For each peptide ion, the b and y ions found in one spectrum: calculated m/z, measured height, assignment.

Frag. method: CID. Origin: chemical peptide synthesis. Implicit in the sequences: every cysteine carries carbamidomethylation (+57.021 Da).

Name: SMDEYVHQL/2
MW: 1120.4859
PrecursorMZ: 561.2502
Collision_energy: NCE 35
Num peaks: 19
219.080 21 b_2
260.160 3 y_2
330.179 1 y_5^2+
334.107 13 b_3
397.219 76 y_3
431.674 1 b_7^2+
452.214 6 y_7^2+
463.149 15 b_4
495.703 22 b_8^2+
496.288 46 y_4
517.734 7 y_8^2+
626.213 16 b_5
659.351 32 y_5
725.281 32 b_6
788.394 19 y_6
862.340 5 b_7
903.421 100 y_7
990.399 4 b_8
1034.461 1 y_8

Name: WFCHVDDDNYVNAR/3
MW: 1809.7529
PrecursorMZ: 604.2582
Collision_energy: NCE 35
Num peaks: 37
175.119 1 y_1
230.137 3 y_4^2+
246.156 2 y_2
311.669 3 y_5^2+
316.126 1 b_4^2+
334.155 3 b_2
360.199 26 y_3
365.660 1 b_5^2+
423.174 2 b_6^2+
426.204 26 y_7^2+
459.267 53 y_4
480.687 1 b_7^2+
483.717 1 y_8^2+
494.186 1 b_3
538.201 8 b_8^2+
541.231 3 y_9^2+
595.222 30 b_9^2+
622.331 14 y_5
631.245 2 b_4
659.295 6 y_11^2+
676.754 19 b_10^2+
726.288 5 b_11^2+
736.374 4 y_6
739.310 10 y_12^2+
783.309 100 b_12^2+
812.844 5 y_13^2+
818.828 2 b_13^2+
845.340 1 b_6
851.401 1 y_7
960.367 1 b_7
966.428 2 y_8
1075.394 2 b_8
1081.454 1 y_9
1180.523 1 y_10
1189.437 2 b_9
1317.582 1 y_11
1352.500 1 b_10

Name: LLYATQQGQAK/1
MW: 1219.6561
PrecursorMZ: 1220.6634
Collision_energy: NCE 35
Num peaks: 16
346.208 1 y_3
390.239 6 b_3
403.230 24 y_4
461.276 7 b_4
531.289 41 y_5
562.324 11 b_5
659.347 28 y_6
690.382 23 b_6
760.395 67 y_7
818.441 34 b_7
831.432 66 y_8
875.462 21 b_8
994.495 100 y_9
1003.521 28 b_9
1074.558 42 b_10
1107.579 10 y_10

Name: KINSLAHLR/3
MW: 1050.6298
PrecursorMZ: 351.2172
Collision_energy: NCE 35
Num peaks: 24
175.119 7 y_1
213.135 43 y_3^2+
222.134 1 b_4^2+
242.186 1 b_2
248.653 17 y_4^2+
278.676 3 b_5^2+
288.203 24 y_2
305.195 2 y_5^2+
314.195 1 b_6^2+
348.711 1 y_6^2+
356.229 1 b_3
382.724 8 b_7^2+
405.733 58 y_7^2+
425.262 44 y_3
439.266 2 b_8^2+
443.261 10 b_4
462.275 100 y_8^2+
496.299 39 y_4
556.345 6 b_5
609.383 5 y_5
627.382 4 b_6
696.415 6 y_6
764.441 1 b_7
810.458 1 y_7

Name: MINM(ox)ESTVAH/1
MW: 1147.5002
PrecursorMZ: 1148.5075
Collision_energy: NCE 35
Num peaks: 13
359.175 2 b_3
427.230 13 y_4
506.210 7 b_4
514.262 43 y_5
635.253 40 b_5
643.305 6 y_6
722.285 11 b_6
790.340 2 y_7
823.332 33 b_7
904.383 96 y_8
922.401 63 b_8
993.438 100 b_9
1017.467 2 y_9

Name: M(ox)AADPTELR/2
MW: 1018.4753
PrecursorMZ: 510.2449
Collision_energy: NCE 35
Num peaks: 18
175.119 3 y_1
219.080 47 b_2
288.203 19 y_2
290.117 25 b_3
308.177 4 y_5^2+
365.690 1 y_6^2+
401.209 1 y_7^2+
405.144 60 b_4
417.246 3 y_3
502.197 5 b_5
518.293 3 y_4
603.244 2 b_6
615.346 100 y_5
730.373 87 y_6
732.287 13 b_7
801.410 73 y_7
845.371 6 b_8
872.447 7 y_8

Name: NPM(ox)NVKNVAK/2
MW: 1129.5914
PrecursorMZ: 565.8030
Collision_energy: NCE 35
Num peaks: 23
212.103 3 b_2
218.150 7 y_2
280.182 1 y_5^2+
317.218 4 y_3
350.676 1 b_6^2+
359.138 2 b_3
407.697 5 b_7^2+
431.261 13 y_4
457.232 10 b_8^2+
460.255 30 y_8^2+
473.181 7 b_4
492.750 6 b_9^2+
508.781 100 y_9^2+
559.356 16 y_5
572.250 6 b_5
658.425 5 y_6
700.345 3 b_6
772.468 17 y_7
814.388 27 b_7
913.456 17 b_8
919.503 5 y_8
984.493 21 b_9
1016.556 1 y_9

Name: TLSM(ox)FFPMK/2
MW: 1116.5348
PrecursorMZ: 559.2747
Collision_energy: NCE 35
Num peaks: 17
215.139 16 b_2
278.153 1 y_2
302.171 2 b_3
335.175 1 y_5^2+
375.206 33 y_3
449.206 3 b_4
452.209 33 y_7^2+
508.751 7 y_8^2+
522.274 19 y_4
596.275 6 b_5
669.343 9 y_5
743.343 16 b_6
816.378 6 y_6
840.396 2 b_7
903.410 100 y_7
971.437 6 b_8
1016.494 1 y_8

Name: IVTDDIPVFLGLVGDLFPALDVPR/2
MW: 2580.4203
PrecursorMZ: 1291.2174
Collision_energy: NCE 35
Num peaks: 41
371.240 3 y_3
429.234 1 b_4
486.267 6 y_4
544.261 4 b_5
599.351 5 y_5
649.859 1 y_12^2+
657.345 8 b_6
670.388 2 y_6
706.401 1 y_13^2+
754.398 1 b_7
767.441 100 y_7
791.454 1 y_15^2+
853.467 3 b_8
914.509 45 y_8
914.522 45 y_17^2+
963.048 4 y_18^2+
1000.535 11 b_9
1019.590 2 y_19^2+
1027.594 19 y_9
1077.104 1 y_20^2+
1113.619 12 b_10
1134.617 1 y_21^2+
1142.620 20 y_10
1170.641 10 b_11
1185.141 3 y_22^2+
1199.642 88 y_11
1234.675 1 y_23^2+
1298.710 12 y_12
1382.793 21 b_13
1411.794 8 y_13
1439.814 7 b_14
1468.816 55 y_14
1554.841 7 b_15
1581.900 15 y_15
1667.925 15 b_16
1728.968 17 y_16
1814.994 38 b_17
1828.037 1 y_17
1912.047 1 b_18
1925.089 40 y_18
1983.084 1 b_19

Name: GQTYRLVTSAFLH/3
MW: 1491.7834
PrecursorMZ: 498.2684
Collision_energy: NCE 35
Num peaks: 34
156.077 3 y_1
186.087 10 b_2
244.137 1 y_4^2+
269.161 2 y_2
287.135 6 b_3
287.653 6 y_5^2+
303.653 1 b_5^2+
338.177 26 y_6^2+
360.195 3 b_6^2+
387.711 8 y_7^2+
409.730 64 b_7^2+
416.229 18 y_3
444.253 1 y_8^2+
450.198 2 b_4
460.253 30 b_8^2+
503.769 1 b_9^2+
522.303 4 y_9^2+
539.288 14 b_10^2+
574.298 29 y_5
603.835 33 y_10^2+
606.299 2 b_5
612.822 3 b_11^2+
654.359 57 y_11^2+
669.364 1 b_12^2+
675.346 100 y_6
718.388 1 y_12^2+
719.383 3 b_6
774.414 2 y_7
818.452 11 b_7
887.499 1 y_8
919.500 1 b_8
1043.600 1 y_9
1077.569 1 b_10
1206.663 1 y_10

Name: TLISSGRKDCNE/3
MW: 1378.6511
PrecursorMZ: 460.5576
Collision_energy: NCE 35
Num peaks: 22
148.060 1 y_1
215.139 9 b_2
262.103 1 y_2
328.223 1 b_3
415.255 1 b_4
422.134 1 y_3
422.256 1 b_8^2+
439.693 1 y_7^2+
479.769 1 b_9^2+
483.209 1 y_8^2+
502.287 1 b_5
526.725 13 y_9^2+
537.161 1 y_4
559.785 1 b_10^2+
583.267 100 y_10^2+
616.806 1 b_11^2+
639.809 3 y_11^2+
665.256 1 y_5
821.357 1 y_6
958.532 1 b_9
965.411 1 y_8
1052.443 1 y_9

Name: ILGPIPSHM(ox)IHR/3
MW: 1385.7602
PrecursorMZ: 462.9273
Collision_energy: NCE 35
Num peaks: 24
175.119 1 y_1
213.135 1 y_3^2+
227.175 8 b_2
284.197 1 b_3
312.178 1 y_2
355.182 1 y_5^2+
381.250 1 b_4
398.698 1 y_6^2+
408.242 1 b_8^2+
425.262 1 y_3
447.224 4 y_7^2+
481.760 1 b_9^2+
494.334 1 b_5
503.766 1 y_8^2+
552.293 6 y_9^2+
572.297 1 y_4
580.803 100 y_10^2+
591.386 1 b_6
637.345 10 y_11^2+
678.419 1 b_7
709.356 1 y_5
796.388 1 y_6
815.477 1 b_8
893.441 1 y_7